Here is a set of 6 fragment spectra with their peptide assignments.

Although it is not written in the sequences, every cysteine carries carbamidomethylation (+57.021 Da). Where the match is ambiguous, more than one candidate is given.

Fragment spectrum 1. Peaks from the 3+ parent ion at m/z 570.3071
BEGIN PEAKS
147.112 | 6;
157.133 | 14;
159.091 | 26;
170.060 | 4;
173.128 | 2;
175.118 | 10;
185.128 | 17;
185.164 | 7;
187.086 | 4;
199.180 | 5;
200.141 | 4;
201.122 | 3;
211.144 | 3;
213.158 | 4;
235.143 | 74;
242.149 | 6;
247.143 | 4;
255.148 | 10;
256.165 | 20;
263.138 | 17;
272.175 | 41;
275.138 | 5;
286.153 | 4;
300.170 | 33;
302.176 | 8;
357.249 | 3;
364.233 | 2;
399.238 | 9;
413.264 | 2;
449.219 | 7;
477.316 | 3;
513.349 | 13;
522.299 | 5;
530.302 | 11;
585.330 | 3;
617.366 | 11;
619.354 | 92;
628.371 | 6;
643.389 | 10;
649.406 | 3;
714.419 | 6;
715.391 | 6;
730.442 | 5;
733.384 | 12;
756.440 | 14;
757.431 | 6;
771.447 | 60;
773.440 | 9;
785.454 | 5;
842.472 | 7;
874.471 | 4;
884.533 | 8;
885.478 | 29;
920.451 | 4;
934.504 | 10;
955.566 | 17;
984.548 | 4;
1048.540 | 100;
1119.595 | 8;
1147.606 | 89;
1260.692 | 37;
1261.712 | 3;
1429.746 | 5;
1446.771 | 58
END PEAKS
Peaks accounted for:
ion	m/z
y1 +K	147.112
y3 +PL	357.249
y4 +R	513.349
y5 +D	628.371
y6 +Q	756.440
y7 +E	885.478
y8 +Y	1048.540
y9 +V	1147.606
y10 +L	1260.692
y11 +W	1446.771
b2 +YV	263.138
b3 +W	449.219
y11-17	1429.746
a2	235.143
LV-28 internal	185.164
PL internal	211.144
LV internal	213.158
WL-28 internal	272.175
VW internal	286.153
WL internal	300.170
VWL internal	399.238
W immonium	159.091
Proposed peptide: YVWLVYEQDRPLK
Confidence: 0.99
PTMs: none | Formula: C82H121N19O21 | Bonds covered: 10 of 12 | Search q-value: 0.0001 | Measured neutral mass: 1707.899 Da

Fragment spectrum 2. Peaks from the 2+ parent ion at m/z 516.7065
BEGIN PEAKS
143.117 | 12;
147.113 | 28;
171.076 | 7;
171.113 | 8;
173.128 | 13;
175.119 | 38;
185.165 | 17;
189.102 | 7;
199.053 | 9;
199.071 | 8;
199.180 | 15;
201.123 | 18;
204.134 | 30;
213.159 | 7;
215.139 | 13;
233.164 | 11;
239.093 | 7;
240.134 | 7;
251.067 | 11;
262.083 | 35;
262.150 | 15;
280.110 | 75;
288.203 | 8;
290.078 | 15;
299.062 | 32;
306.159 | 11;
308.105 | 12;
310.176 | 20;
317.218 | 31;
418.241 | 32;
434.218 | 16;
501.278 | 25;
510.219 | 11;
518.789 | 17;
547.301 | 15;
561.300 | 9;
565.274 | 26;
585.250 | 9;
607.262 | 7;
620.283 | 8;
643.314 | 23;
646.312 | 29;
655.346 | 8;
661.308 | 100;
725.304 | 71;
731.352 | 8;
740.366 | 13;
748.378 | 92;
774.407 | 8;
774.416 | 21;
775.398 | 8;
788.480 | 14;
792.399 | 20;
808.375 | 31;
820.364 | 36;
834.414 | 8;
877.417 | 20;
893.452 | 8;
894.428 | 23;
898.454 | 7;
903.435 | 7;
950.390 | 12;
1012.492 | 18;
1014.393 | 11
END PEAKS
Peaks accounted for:
ion	m/z
y1 +R	175.119
y2 +S	262.150
y4 +GV	418.241
y5 +M[Oxidation]	565.274
y6 +C	725.304
b2 +CF	308.105
y5-64	501.278
y6-64	661.308
y7-64	808.375
a2	280.110
Proposed peptide: CFCM[Oxidation]GVSR
Confidence: 0.99
PTMs: oxidation on M4 | Formula: C40H65N13O13S3 | Bonds covered: 5 of 7 | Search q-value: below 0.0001 | Measured neutral mass: 1031.398 Da

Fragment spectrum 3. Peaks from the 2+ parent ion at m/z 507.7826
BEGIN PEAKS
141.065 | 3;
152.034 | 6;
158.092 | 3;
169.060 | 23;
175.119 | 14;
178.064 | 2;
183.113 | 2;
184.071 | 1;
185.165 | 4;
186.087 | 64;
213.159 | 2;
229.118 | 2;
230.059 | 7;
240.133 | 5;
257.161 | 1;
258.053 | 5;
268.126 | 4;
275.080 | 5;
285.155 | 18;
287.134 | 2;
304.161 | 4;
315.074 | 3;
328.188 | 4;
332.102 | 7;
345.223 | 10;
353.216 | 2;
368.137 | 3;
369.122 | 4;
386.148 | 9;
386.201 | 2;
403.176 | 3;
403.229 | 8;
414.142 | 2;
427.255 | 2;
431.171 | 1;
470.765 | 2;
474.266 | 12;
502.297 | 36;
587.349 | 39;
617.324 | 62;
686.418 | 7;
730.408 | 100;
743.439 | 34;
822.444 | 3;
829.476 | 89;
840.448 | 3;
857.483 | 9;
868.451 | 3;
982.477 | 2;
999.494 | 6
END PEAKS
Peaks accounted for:
ion	m/z
y1 +R	175.119
y2 +E	304.161
y3 +V	403.229
y4 +V	502.297
y5 +D	617.324
y6 +L	730.408
y7 +V	829.476
b2 +GQ	186.087
b3 +V	285.155
b8	840.448
y2-17	287.134
y3-17	386.201
b2-17	169.060
b3-17	268.126
a2	158.092
a3	257.161
VL-28 internal	185.165
VL internal	213.159
LD internal	229.118
VLD internal	328.188
VLDV internal	427.255
Proposed peptide: GQVLDVVER
Confidence: 0.99
PTMs: none | Formula: C43H75N13O15 | Bonds covered: 7 of 8 | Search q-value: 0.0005 | Measured neutral mass: 1013.551 Da

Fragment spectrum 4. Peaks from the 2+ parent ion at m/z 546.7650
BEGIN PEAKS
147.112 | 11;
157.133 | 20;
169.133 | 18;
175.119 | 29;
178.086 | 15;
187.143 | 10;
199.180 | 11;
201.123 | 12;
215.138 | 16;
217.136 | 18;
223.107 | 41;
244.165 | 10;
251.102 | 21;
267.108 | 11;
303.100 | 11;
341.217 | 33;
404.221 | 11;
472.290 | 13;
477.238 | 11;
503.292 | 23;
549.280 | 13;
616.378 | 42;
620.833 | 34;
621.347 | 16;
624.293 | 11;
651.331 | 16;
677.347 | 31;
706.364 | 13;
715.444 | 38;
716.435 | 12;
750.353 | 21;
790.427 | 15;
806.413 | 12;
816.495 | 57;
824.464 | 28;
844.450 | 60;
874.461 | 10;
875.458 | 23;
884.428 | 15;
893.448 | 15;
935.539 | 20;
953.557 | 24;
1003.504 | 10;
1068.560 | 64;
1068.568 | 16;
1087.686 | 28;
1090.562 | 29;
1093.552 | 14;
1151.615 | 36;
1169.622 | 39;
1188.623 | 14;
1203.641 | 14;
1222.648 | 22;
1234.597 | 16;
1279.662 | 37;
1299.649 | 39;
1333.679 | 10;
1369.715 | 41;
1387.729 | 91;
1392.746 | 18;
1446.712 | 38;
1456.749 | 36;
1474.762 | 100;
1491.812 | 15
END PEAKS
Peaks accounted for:
ion	m/z
y1 +K	147.112
y6	677.347
y7 +L	790.427
b2 +[Acetyl]-ME	303.100
Proposed peptide: [Acetyl]-MELSESVQK
Confidence: 0.90
PTMs: acetylation on the N-terminus | Formula: C45H77N11O18S | Bonds covered: 3 of 8 | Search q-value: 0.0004 | Measured neutral mass: 1091.515 Da

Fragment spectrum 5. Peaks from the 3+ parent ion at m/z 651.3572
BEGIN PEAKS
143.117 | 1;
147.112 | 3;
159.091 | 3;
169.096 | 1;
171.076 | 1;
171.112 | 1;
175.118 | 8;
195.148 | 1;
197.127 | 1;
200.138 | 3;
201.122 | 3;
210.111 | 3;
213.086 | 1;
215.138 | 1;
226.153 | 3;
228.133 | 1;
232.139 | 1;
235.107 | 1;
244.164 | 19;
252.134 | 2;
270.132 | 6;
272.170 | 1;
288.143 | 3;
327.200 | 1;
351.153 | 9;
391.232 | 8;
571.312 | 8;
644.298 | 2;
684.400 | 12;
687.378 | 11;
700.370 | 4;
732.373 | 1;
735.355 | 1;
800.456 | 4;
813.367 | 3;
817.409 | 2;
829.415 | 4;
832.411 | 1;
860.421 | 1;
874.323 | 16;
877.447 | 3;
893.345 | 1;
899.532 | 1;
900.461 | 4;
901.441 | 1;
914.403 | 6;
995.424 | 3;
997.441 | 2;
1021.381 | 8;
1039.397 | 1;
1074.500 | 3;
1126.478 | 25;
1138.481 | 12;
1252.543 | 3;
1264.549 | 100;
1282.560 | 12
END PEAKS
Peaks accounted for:
ion	m/z
y1 +R	175.118
y2 +P	272.170
y6	700.370
y7 +E	829.415
y8 +A	900.461
b5	571.312
b6 +L	684.400
b7(2+) +P	391.232
Proposed peptide: REATLLPATVAETQQAPR
Confidence: 0.90
PTMs: none | Formula: C83H142N26O28 | Bonds covered: 8 of 17 | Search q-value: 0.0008 | Measured neutral mass: 1951.050 Da

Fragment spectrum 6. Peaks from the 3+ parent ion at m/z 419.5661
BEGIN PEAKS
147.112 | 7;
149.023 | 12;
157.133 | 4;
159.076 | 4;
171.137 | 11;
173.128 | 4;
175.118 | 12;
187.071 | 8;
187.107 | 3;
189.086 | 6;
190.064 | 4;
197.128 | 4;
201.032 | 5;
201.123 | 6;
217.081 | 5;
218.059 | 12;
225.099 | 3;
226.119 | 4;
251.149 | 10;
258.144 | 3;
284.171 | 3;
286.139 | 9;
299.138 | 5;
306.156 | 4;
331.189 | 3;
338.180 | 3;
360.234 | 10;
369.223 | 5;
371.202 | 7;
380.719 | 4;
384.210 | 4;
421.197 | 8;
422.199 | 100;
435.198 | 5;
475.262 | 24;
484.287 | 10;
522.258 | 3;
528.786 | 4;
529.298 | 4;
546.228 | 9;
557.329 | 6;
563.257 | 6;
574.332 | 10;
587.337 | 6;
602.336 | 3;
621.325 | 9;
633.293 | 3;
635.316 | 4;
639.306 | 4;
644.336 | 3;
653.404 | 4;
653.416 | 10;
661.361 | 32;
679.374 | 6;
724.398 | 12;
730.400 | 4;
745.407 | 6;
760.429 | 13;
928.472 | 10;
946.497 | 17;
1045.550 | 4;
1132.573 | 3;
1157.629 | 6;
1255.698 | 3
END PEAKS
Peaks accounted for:
ion	m/z
y1 +K	147.112
y2 +H	284.171
y3 +S	371.202
y4 +L	484.287
y8	928.472
y9(2+) +K	528.786
b2 +VT	201.123
a2	173.128
Proposed peptide: VTKEDSLLSHK
Confidence: 0.90
PTMs: none | Formula: C54H93N15O19 | Bonds covered: 6 of 10 | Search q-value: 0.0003 | Measured neutral mass: 1255.676 Da

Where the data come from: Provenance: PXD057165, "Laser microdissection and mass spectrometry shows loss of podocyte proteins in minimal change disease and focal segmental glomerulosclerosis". Organism: Homo sapiens. Digested with trypsin. For these measurements the instrument was Q Exactive.